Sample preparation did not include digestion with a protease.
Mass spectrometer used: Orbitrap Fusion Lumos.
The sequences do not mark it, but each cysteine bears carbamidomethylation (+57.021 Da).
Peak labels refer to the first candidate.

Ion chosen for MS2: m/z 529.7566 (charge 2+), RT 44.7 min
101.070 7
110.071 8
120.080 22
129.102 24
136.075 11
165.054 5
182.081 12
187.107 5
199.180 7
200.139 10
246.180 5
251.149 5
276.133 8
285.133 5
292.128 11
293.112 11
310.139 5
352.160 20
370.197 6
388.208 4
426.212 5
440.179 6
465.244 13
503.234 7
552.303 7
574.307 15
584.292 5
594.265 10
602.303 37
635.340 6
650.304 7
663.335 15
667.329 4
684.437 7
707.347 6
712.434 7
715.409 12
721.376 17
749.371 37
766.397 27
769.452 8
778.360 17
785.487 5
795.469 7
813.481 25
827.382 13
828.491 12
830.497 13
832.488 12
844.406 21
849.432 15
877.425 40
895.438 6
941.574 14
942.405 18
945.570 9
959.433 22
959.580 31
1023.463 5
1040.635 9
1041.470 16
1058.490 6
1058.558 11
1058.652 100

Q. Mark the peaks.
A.
182.081: y1
310.139: y2
594.265: y4
707.347: y5
844.406: y6
959.433: y7
352.160: b3
465.244: b4
602.303: b5
749.371: b6
877.425: b7
292.128: y2-H2O
293.112: y2-NH3
440.179: y3-NH3
827.382: y6-NH3
942.405: y7-NH3
584.292: b5-H2O
187.107: a2
574.307: a5
721.376: a6
849.432: a7
388.208: int. HIH
503.234: int. DHIH
101.070: imm(Q)
110.071: imm(H)
120.080: imm(F)
136.075: imm(Y)

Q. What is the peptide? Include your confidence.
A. VDHIHFQY (secure)
Further peaks fit a co-eluting peptide: ILDRLTTKV (2+, m/z 529.83): y2 246.180, b6 712.434, b7 813.481, y7 832.488, b8 941.574, y8 945.570